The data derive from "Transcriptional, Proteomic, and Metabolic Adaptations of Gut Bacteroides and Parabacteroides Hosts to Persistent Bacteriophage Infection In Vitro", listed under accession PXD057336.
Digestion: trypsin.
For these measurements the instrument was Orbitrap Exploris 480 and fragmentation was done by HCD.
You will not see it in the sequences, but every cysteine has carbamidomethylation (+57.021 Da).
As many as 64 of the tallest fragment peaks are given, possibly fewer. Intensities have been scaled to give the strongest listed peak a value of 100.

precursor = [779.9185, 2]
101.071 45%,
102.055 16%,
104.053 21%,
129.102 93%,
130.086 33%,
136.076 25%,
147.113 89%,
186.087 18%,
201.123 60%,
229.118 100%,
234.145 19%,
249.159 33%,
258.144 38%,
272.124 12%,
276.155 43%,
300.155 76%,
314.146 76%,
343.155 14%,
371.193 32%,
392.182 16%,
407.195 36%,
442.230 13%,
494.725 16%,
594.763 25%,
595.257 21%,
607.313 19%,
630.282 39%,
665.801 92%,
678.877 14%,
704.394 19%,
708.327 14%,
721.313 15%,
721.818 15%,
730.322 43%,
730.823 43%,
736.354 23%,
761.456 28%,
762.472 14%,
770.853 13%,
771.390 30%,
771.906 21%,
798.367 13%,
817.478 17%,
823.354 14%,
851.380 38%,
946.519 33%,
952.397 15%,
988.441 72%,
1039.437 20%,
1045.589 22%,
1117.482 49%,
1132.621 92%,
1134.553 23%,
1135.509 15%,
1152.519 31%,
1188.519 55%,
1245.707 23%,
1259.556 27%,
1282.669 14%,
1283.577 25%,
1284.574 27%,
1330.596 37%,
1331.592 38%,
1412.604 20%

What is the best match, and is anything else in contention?
ANQISVEIKNDLSK
Probability correct: 0.90

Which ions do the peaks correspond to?
  147.113 y1
  234.145 y2
  704.394 y6
  817.478 y7
  946.519 y8
  1045.589 y9
  1132.621 y10
  1245.707 y11
  186.087 b2
  314.146 b3
  129.102 y1-H2O
  130.086 y1-NH3
  678.877 y12-NH3^2
  101.071 Imm-Q
  102.055 Imm-E
Likely interfering peptide: YIDYKDPEFLKK, 2+, precursor 779.91. Ions: b3 392.182, y6 761.456, b6 798.367, y10 1282.669